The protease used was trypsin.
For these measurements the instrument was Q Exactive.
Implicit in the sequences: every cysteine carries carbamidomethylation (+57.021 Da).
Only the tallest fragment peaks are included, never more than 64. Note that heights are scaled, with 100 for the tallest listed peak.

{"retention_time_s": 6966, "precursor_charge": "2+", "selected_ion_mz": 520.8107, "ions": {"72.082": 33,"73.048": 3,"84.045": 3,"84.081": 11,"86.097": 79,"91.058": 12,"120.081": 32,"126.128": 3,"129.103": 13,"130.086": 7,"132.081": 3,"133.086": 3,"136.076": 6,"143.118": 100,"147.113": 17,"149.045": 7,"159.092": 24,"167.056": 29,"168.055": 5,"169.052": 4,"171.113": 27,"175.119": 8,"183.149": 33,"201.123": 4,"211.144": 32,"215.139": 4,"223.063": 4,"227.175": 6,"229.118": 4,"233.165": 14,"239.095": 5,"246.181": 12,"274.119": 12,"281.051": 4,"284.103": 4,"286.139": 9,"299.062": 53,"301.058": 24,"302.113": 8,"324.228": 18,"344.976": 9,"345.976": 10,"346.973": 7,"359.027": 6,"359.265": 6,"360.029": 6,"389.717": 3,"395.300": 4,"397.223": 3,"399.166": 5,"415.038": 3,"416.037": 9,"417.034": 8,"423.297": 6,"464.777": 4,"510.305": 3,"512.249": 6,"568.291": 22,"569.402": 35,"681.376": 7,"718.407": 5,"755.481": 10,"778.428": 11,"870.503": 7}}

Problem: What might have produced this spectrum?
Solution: GLDWPLIVK
Confidence: high

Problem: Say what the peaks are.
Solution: 143.118 = a2, 86.097 = Imm-L/I, 569.402 = y5, 72.082 = Imm-V, 183.149 = internal PL-CO, 211.144 = internal PL, 171.113 = b2, 159.092 = Imm-W, 324.228 = internal PLI, 147.113 = y1, 129.103 = y1-H2O, 274.119 = internal DW-CO, 246.181 = y2, 84.081 = Imm-K-NH3, 755.481 = y6, 286.139 = b3, 302.113 = internal DW, 130.086 = y1-NH3, 870.503 = y7, 227.175 = internal LI, 512.249 = internal LDWP, 359.265 = y3, 423.297 = internal PLIV, 399.166 = internal DWP, 201.123 = internal LD-CO, 229.118 = internal LD, 397.223 = internal WPL, 510.305 = internal WPLI